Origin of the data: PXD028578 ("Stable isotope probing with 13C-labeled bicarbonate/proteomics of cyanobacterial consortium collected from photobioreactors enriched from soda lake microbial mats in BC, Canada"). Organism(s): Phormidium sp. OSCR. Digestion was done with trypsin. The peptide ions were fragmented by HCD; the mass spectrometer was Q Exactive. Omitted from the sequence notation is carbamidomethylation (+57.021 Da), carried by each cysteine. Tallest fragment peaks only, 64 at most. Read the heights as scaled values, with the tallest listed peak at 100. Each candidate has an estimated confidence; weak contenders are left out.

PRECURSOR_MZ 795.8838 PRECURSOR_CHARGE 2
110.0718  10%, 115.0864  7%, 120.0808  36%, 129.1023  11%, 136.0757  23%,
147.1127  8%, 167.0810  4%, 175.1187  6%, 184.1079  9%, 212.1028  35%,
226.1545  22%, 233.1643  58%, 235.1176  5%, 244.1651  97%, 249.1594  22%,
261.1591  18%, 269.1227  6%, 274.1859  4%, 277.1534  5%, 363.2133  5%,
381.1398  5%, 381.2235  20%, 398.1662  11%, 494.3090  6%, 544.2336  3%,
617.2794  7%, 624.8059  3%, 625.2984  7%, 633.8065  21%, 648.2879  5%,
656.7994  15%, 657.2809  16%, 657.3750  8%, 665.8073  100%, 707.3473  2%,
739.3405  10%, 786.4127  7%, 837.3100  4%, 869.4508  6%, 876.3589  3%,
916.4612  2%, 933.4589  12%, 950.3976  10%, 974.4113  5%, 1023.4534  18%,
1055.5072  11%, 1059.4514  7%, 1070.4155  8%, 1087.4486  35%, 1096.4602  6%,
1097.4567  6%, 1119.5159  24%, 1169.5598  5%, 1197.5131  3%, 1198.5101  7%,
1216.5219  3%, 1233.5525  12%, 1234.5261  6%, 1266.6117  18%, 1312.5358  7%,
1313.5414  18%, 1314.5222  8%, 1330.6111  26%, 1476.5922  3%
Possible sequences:
1) IFPNGEM[+15.9949]EYLHPK 0.99
Modified residues: oxidation on M7
Molecular formula: C73H107N17O21S
Theoretical neutral mass: 1589.7548 Da
Precursor error: -1.1 ppm
Explained intensity: 77%
Backbone bonds with an ion: 11 of 12
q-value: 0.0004
Measured neutral mass: 1589.753 Da
Order taken from the database: G5-E6
Peak labels: immonium H 110.07, immonium F 120.08, y(1)-H2O 129.10, immonium Y 136.08, y(1) 147.11, int(PN-CO) 184.11, int(PN) 212.10, y(2)-H2O 226.15, a(2) 233.16, int(HP) 235.12, y(2) 244.17, int(YL-CO) 249.16, b(2) 261.16, int(PNG) 269.12, int(YL) 277.15, y(3)-H2O 363.21, y(3) 381.22, int(PNGE) 398.17, y(4) 494.31, y(10)++ 617.28, y(11)-CH4SO++ 633.81, y(11)-H2O++ 656.80, y(5) 657.38, y(11)++ 665.81, y(12)-CH4SO++ 707.35, y(12)++ 739.34, y(6) 786.41, y(7)-CH4SO 869.45, y(7) 933.46, y(9)-CH4SO 1055.51, b(9) 1097.46, y(9) 1119.52, y(10)-CH4SO 1169.56, y(10)-NH3 1216.52, y(10) 1233.55, y(11)-CH4SO 1266.61, y(11) 1330.61